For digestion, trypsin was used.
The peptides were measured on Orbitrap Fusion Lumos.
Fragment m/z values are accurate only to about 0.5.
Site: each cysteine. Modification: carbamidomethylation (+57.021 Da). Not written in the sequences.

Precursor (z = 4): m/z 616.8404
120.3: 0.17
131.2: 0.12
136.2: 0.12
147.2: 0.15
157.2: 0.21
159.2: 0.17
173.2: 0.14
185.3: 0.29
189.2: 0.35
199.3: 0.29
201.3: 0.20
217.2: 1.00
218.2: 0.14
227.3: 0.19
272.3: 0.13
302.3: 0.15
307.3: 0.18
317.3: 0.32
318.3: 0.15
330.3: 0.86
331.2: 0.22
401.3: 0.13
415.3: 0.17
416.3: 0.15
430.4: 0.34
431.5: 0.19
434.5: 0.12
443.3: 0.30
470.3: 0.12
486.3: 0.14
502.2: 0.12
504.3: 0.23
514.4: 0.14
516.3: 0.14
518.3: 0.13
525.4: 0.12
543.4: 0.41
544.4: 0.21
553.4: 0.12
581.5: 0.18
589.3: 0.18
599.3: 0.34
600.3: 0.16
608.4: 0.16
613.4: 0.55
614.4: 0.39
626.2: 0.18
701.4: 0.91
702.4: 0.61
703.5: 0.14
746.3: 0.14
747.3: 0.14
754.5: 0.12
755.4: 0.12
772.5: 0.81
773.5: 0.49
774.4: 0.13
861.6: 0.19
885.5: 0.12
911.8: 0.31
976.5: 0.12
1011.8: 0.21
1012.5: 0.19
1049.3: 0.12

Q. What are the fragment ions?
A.
m/z 147.2: y1
m/z 317.3: y3
m/z 159.2: y3++
m/z 430.4: y4
m/z 543.4: y5
m/z 272.3: y5++
m/z 701.4: y7
m/z 772.5: y8
m/z 885.5: y9
m/z 911.8: y20++
m/z 608.4: y20+++
m/z 976.5: y21++
m/z 1011.8: y22++
m/z 217.2: b2
m/z 330.3: b3
m/z 443.3: b4
m/z 514.4: b5
m/z 525.4: y5-H2O
m/z 189.2: a2
m/z 302.3: a3
m/z 773.5: y8 isotope

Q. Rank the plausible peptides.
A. SEIIAETGAGQHGVASALASALLGLK
Conf.: 0.99
Competing matches: none found

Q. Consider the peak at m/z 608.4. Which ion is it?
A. At m/z 608.4 the ion is y20+++, which denotes the last 20 residues (TGAGQHGVASALASALLGLK), charge 3+.

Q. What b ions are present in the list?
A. b2, b3, b4 and b5.

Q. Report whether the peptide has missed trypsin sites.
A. No.